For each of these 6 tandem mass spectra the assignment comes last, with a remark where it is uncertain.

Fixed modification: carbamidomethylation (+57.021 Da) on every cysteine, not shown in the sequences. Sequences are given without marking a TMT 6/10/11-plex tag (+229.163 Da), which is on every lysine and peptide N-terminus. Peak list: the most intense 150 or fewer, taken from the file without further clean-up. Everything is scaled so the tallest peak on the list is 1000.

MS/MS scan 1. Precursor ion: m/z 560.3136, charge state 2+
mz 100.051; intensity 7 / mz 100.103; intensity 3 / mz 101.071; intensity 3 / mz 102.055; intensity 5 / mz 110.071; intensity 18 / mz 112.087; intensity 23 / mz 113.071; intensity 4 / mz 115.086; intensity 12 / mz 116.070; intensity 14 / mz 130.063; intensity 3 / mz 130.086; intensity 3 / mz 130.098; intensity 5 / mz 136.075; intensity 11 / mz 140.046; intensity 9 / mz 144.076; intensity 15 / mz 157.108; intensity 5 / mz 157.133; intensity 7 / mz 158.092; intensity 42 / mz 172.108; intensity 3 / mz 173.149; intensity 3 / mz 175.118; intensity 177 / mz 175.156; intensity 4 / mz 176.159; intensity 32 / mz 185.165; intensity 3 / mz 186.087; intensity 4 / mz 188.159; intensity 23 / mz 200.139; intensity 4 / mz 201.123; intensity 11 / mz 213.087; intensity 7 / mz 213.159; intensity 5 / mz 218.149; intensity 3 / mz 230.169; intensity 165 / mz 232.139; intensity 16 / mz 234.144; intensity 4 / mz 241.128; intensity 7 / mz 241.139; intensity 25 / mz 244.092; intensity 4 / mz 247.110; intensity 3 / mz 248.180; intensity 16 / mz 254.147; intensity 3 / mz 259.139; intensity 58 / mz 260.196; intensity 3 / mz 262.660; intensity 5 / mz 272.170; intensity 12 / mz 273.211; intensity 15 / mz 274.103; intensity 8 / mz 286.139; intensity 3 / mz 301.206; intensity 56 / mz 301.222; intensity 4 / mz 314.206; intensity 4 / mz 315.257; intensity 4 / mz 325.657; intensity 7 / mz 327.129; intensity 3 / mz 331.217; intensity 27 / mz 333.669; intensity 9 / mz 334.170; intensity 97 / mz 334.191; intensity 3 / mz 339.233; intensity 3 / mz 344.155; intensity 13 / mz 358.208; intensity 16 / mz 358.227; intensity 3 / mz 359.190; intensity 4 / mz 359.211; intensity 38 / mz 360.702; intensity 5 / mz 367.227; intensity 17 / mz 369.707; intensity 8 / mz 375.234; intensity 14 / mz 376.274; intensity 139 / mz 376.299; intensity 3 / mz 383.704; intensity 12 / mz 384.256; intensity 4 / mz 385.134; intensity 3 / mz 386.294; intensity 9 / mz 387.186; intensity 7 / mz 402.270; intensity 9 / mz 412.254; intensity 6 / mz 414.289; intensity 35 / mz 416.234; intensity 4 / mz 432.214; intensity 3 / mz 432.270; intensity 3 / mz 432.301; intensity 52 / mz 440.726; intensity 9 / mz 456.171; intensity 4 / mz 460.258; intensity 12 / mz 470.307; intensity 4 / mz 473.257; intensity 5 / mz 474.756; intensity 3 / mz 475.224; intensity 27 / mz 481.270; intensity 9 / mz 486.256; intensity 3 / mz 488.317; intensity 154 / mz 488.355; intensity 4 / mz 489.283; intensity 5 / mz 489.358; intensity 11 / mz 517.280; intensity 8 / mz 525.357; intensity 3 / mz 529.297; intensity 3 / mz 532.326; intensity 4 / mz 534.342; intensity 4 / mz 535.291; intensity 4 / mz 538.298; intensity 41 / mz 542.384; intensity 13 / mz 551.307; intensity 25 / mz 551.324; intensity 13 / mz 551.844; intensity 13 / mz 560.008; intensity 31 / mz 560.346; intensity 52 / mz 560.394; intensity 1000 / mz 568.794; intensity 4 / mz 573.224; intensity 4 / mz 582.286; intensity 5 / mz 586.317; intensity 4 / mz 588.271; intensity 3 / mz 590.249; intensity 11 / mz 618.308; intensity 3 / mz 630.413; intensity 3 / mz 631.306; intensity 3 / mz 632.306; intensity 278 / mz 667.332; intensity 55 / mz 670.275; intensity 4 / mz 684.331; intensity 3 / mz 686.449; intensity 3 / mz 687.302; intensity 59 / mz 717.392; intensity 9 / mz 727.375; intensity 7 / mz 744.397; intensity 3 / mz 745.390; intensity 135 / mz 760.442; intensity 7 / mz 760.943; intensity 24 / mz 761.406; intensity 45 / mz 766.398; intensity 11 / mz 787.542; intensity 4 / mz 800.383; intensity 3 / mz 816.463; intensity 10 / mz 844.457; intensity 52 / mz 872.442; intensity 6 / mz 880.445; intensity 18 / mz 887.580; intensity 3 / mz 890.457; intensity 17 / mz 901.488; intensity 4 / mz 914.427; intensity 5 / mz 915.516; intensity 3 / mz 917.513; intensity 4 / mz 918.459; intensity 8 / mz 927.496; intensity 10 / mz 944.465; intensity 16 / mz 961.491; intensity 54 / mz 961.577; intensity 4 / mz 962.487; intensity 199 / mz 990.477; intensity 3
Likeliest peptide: ETGDIVTR (good)
Source protein: DNA damage-binding protein 1 (NEMVEDRAFT_v1g241997, A7S0J1) | Position in protein: 94-101 | Protein's organism: Nematostella vectensis
Fragment annotation:
632.31 → b4
175.12 → y1
230.17 → whole tag
488.32 → y4
745.39 → b5
259.14 → y2-NH3
844.46 → b6
761.41 → y7
158.09 → y1-NH3
359.21 → b1
331.22 → a1
551.31 → parent-H2O(2+)
112.09 → R-NH3 immonium
358.21 → y3-NH3
375.23 → y3
460.26 → b2
816.46 → a6
927.50 → b7-H2O
717.39 → a5
274.10 → int. TGD
517.28 → b3
387.19 → int. TGDI
727.38 → b5-H2O
157.11 → y1-H2O
489.28 → a3
102.06 → E immonium
470.31 → y4-H2O
586.32 → y5-NH3
314.21 → int. IVT
286.14 → int. GDI

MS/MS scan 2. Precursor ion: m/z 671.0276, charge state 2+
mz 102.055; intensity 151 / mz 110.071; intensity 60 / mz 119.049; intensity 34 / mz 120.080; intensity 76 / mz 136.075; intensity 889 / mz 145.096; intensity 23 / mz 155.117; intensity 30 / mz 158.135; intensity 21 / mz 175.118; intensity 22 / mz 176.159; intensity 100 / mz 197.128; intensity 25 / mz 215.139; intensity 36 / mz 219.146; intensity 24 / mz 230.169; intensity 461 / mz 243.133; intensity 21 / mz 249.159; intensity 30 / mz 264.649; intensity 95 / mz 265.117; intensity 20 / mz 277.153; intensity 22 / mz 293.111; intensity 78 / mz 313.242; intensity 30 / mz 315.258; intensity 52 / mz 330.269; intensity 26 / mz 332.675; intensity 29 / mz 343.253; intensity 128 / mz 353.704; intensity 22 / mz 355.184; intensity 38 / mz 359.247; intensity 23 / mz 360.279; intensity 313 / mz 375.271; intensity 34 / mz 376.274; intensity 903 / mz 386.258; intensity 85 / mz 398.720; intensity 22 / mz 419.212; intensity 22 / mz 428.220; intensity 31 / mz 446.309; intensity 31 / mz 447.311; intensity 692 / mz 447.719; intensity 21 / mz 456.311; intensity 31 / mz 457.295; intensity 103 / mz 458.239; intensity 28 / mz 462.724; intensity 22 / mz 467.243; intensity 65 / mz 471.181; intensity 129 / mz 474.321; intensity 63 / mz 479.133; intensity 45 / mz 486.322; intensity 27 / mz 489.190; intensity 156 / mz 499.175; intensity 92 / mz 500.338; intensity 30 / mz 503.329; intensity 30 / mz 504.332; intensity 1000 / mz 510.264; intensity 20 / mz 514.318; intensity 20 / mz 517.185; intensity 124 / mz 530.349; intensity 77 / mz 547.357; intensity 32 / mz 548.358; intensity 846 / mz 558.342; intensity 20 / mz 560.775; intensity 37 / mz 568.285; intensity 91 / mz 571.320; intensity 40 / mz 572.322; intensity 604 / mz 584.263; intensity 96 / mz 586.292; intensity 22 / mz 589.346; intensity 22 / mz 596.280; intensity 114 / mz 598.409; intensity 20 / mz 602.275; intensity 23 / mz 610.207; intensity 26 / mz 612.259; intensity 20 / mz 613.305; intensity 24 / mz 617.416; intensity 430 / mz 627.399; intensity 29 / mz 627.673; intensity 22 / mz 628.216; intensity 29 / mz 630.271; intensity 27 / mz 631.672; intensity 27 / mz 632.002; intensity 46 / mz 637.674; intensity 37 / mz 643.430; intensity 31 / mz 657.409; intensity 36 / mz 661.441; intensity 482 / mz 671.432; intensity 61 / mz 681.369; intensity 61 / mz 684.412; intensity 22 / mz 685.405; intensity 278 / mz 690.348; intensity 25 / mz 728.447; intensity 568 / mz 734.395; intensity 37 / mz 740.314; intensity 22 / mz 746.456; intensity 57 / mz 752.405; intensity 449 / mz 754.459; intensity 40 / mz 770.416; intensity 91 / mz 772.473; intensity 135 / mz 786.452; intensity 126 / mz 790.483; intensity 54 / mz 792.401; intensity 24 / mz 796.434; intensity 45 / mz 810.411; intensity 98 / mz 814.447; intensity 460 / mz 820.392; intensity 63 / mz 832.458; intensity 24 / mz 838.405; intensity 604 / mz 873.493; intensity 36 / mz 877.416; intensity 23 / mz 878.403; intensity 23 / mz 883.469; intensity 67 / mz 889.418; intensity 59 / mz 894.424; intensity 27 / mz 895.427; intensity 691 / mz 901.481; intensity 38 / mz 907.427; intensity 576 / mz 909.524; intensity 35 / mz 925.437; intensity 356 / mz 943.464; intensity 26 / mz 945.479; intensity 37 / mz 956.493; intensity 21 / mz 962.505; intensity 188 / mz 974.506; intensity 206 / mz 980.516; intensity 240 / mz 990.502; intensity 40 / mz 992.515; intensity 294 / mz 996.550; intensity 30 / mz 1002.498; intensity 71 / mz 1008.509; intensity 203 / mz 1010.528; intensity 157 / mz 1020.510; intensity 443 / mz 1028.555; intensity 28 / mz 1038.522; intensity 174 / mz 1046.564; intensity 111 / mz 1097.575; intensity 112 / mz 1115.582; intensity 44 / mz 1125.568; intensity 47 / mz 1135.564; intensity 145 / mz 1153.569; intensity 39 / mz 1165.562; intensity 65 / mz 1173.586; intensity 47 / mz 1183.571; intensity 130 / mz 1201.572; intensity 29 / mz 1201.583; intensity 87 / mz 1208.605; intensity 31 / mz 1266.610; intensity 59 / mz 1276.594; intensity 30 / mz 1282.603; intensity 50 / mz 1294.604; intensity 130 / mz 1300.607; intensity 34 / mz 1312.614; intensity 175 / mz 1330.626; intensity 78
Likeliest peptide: no reliable match

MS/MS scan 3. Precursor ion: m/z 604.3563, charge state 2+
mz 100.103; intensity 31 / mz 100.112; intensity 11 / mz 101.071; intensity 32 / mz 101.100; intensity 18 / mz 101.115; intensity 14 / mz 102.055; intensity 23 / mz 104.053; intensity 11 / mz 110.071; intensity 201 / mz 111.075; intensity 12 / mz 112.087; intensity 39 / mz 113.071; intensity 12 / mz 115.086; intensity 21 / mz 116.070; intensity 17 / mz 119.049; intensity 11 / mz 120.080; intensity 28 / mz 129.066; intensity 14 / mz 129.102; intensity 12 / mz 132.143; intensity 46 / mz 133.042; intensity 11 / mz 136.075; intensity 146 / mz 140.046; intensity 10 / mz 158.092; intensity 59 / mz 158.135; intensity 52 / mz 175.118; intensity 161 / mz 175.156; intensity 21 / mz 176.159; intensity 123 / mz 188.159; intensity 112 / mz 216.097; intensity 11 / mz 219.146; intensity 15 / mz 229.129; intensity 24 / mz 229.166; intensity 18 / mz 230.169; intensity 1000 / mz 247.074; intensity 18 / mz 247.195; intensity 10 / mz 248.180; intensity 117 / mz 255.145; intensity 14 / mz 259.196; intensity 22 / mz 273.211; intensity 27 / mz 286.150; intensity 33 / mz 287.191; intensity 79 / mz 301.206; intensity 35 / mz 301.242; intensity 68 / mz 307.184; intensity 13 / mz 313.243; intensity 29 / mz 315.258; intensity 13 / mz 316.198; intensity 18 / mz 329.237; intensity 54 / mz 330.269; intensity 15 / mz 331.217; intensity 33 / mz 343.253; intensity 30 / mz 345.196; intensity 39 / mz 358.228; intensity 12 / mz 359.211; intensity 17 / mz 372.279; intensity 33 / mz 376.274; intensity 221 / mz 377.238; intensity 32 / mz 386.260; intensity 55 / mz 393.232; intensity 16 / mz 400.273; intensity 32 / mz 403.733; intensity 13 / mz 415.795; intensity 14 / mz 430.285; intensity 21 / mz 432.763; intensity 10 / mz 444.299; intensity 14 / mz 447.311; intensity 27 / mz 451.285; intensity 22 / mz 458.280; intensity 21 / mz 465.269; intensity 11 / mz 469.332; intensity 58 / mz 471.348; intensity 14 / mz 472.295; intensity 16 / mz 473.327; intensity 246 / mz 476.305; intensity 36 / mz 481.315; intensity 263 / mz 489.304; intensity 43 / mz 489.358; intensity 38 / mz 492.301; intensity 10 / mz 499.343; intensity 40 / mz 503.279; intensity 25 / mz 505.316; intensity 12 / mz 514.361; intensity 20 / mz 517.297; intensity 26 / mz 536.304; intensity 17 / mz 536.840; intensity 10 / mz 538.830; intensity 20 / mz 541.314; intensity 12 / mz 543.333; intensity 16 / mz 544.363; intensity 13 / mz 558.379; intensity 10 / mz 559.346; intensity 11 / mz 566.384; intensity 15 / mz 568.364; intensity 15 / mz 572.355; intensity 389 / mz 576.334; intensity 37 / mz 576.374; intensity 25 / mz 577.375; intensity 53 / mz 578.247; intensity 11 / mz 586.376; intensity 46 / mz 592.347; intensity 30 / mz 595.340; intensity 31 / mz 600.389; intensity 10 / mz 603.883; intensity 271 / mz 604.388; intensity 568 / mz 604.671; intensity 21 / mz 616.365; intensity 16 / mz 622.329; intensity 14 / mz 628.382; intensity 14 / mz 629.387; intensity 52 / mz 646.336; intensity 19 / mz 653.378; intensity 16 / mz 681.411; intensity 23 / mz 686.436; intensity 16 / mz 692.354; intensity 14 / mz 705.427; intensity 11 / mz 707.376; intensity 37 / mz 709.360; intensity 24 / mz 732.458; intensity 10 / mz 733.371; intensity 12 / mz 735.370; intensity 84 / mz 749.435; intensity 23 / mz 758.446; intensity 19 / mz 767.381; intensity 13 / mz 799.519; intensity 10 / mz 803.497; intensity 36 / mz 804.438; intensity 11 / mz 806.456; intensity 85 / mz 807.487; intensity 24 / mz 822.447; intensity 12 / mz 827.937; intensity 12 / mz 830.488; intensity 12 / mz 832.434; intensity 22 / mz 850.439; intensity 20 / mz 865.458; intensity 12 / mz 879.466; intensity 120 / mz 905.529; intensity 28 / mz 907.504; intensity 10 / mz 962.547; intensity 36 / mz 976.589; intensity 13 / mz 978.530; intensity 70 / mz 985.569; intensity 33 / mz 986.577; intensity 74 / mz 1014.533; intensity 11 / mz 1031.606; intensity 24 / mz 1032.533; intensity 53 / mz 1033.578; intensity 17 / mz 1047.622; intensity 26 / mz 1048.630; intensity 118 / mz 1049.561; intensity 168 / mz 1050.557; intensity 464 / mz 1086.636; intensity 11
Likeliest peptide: VGLSYGVGAR (good)
Source protein: Sushi domain-containing protein (NEMVEDRAFT_v1g20002, A7SIF8) | Position in protein: 225-234 | Protein's organism: Nematostella vectensis
Fragment annotation:
230.17 → whole tag
175.12 → y1
136.08 → Y immonium
879.47 → y9
806.46 → b6
301.24 → a1
158.09 → y1-NH3
386.26 → b2
329.24 → b1
586.38 → b4
499.34 → b3
112.09 → R-NH3 immonium
962.55 → b8
286.15 → y3-NH3
595.34 → parent-H2O(2+)
905.53 → b7
229.13 → y2-NH3
709.36 → y7
749.44 → b5
1033.58 → b9
568.36 → b4-H2O
471.35 → a3
622.33 → y6
822.45 → y8
804.44 → y8-H2O
558.38 → a4

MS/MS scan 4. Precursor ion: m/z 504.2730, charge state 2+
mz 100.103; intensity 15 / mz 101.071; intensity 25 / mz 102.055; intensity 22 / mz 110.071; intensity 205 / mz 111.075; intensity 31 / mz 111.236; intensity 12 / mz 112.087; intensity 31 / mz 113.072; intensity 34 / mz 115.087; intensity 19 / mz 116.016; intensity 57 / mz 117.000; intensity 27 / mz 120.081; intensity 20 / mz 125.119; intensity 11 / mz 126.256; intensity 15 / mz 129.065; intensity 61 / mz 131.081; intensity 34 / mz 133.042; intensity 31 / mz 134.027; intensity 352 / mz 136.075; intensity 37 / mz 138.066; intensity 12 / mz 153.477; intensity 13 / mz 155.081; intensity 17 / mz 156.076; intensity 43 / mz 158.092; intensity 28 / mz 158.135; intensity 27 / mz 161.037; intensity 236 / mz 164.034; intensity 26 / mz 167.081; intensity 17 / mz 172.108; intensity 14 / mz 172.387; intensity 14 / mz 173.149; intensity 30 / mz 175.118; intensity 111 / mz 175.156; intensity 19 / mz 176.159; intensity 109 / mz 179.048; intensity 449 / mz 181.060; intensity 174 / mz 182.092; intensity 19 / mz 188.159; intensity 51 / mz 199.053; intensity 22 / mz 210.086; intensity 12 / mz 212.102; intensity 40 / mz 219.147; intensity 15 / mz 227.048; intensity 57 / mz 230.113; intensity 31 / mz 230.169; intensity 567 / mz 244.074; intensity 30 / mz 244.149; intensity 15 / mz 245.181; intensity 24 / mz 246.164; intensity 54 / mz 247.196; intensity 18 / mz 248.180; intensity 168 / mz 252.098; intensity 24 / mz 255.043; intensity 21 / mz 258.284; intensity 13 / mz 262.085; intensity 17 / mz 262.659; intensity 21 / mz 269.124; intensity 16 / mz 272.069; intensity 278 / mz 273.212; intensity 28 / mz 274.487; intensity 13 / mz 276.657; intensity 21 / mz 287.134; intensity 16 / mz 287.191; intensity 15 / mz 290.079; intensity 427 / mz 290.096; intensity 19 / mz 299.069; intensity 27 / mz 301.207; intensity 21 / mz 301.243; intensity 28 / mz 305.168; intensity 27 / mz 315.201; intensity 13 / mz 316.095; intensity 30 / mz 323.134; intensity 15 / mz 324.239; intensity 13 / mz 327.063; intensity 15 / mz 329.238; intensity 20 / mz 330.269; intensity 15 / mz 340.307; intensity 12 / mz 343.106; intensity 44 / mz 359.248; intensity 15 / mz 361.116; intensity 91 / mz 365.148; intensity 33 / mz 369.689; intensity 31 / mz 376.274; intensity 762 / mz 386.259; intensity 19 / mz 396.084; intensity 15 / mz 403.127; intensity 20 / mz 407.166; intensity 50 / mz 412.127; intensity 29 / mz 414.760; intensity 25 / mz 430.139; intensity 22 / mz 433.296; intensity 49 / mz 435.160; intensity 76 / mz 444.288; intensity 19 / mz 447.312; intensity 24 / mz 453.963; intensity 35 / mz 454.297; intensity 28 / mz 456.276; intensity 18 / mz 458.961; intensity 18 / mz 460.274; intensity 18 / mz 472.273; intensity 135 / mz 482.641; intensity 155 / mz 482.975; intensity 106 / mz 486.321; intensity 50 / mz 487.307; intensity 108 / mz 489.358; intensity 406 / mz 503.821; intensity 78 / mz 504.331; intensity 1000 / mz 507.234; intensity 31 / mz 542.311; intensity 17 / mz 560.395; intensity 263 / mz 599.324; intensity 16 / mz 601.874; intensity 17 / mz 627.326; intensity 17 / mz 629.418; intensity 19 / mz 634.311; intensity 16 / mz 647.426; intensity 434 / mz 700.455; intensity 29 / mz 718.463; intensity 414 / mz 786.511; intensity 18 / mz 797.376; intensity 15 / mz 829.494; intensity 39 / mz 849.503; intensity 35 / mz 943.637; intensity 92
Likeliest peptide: no reliable match

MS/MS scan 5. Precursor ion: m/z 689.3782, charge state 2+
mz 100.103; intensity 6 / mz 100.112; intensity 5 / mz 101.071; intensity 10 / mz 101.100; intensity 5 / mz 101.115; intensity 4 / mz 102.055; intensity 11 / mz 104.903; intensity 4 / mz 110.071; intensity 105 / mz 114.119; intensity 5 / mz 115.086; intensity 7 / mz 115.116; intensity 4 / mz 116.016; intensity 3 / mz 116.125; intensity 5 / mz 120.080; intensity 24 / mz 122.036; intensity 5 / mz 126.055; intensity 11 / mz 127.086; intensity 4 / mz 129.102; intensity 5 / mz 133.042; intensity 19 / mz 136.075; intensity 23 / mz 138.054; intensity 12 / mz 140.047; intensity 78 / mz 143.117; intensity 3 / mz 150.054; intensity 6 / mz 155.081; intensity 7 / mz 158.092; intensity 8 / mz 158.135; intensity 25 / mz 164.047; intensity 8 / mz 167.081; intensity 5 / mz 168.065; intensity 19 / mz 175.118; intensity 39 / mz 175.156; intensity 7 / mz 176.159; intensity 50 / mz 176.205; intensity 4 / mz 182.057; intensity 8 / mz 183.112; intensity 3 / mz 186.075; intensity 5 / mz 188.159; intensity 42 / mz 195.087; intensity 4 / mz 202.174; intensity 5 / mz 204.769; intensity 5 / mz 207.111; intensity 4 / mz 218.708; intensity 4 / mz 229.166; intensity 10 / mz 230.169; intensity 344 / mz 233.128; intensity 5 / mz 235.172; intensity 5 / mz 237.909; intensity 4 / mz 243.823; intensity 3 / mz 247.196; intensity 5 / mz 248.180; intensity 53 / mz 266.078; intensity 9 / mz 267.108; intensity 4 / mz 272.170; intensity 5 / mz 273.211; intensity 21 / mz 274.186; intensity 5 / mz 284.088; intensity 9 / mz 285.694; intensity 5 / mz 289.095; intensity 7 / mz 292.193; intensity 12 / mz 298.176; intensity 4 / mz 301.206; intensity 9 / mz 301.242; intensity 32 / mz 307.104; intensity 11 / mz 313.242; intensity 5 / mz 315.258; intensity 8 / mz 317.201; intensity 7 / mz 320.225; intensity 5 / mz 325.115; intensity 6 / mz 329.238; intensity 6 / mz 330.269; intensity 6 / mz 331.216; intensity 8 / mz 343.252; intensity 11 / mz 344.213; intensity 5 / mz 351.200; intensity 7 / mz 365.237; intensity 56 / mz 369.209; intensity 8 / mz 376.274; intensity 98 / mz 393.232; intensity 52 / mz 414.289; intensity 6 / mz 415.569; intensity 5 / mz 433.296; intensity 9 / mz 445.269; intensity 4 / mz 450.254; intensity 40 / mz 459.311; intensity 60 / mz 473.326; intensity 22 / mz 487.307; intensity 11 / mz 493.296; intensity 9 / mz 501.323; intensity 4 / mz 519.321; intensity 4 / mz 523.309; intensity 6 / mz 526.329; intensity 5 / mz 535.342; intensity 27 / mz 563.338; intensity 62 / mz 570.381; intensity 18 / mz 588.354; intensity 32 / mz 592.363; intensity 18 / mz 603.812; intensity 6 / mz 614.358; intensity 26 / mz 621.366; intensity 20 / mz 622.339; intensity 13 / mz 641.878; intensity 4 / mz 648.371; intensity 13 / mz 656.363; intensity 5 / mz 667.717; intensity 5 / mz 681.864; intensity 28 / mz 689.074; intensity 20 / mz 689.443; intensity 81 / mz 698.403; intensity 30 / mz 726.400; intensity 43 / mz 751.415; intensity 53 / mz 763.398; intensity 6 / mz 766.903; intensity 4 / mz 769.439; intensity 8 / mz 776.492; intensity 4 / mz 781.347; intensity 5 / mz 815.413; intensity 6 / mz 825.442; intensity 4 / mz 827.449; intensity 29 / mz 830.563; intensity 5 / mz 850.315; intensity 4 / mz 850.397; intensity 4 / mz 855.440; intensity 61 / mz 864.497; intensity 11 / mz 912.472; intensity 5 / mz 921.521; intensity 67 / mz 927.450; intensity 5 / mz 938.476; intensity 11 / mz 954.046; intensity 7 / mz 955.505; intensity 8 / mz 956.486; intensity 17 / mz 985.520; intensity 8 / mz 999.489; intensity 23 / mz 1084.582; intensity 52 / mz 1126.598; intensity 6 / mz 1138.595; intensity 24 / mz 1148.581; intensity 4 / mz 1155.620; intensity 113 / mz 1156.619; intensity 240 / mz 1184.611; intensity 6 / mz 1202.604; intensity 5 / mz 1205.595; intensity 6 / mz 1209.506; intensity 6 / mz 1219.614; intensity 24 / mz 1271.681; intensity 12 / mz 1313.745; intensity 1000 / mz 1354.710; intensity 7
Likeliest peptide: YGLYEM(ox)K (good)
Source protein: BACK domain-containing protein (NEMVEDRAFT_v1g246842, A7SQW9) | Position in protein: 19-25 | Protein's organism: Nematostella vectensis
Fragment annotation:
230.17 → whole tag
376.27 → y1
921.52 → y6-CH4SO
563.34 → b3
855.44 → b5
459.31 → y2-CH4SO
365.24 → a1
751.42 → y4-CH4SO
393.23 → b1
726.40 → b4
450.25 → b2
588.35 → y3-CH4SO
698.40 → a4
827.45 → a5
535.34 → a3
136.08 → Y immonium
864.50 → y5-CH4SO
938.48 → b6-CH4SO
102.06 → E immonium
985.52 → y6
815.41 → y4
523.31 → y2

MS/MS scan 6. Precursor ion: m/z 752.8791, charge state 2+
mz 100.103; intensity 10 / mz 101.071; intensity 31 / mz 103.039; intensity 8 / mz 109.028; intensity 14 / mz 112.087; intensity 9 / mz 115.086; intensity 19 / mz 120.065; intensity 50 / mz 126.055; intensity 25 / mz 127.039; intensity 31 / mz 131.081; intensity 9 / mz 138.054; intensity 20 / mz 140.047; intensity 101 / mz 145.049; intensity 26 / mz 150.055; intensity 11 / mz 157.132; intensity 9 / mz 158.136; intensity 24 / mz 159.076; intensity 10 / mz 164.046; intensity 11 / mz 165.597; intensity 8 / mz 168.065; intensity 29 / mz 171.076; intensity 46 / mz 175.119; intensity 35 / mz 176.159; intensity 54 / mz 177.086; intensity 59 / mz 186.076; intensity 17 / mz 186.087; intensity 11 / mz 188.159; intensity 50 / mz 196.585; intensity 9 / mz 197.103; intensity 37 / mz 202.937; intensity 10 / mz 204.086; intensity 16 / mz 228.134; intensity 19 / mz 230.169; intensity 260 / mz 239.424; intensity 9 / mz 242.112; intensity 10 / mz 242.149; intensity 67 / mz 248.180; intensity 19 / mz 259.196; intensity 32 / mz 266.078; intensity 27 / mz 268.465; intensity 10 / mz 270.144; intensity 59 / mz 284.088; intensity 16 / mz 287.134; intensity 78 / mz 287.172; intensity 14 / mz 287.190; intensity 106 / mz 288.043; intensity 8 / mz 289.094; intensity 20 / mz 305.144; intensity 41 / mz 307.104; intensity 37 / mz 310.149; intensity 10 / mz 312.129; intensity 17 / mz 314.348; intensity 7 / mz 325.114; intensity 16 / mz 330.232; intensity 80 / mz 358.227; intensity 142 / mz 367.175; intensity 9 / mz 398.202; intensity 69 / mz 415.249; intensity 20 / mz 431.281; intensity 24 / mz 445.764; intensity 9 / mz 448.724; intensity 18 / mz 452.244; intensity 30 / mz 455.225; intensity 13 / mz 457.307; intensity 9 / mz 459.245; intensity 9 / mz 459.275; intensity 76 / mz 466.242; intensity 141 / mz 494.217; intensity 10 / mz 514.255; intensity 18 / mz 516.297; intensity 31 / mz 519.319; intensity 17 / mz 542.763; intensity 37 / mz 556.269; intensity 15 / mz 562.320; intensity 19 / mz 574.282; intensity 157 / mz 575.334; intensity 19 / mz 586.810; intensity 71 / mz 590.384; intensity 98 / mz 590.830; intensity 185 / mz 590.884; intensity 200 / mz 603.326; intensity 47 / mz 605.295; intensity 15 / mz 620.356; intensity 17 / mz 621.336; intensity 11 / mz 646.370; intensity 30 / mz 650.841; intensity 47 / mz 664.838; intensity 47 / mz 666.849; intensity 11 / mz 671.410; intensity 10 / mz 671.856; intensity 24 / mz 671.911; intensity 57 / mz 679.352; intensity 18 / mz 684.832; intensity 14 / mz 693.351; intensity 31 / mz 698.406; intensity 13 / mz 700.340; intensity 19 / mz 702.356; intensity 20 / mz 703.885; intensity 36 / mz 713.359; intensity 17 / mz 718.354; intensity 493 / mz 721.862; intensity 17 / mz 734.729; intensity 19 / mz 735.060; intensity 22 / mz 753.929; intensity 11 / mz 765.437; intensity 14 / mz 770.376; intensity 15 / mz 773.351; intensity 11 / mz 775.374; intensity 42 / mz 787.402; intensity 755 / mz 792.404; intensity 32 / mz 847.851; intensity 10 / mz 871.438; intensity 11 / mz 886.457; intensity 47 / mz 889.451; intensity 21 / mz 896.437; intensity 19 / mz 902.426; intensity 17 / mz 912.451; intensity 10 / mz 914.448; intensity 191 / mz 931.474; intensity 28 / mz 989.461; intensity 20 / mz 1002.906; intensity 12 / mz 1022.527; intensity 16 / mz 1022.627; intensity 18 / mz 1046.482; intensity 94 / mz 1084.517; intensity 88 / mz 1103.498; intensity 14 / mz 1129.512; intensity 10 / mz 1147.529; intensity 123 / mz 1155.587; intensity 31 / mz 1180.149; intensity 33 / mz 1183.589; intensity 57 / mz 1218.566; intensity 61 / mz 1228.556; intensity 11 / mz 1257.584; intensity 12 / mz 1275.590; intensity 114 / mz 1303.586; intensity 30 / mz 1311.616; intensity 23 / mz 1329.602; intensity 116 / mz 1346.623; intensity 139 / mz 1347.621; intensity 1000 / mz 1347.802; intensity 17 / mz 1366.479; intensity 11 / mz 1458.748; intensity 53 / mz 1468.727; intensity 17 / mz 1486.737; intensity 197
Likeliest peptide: no reliable match

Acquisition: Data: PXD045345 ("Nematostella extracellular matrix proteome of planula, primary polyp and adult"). Sample organism: Nematostella vectensis. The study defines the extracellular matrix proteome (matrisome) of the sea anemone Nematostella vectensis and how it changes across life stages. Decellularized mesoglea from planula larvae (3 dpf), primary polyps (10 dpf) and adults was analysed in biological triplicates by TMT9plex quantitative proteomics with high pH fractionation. The protease used was trypsin. Instrument used: Q Exactive.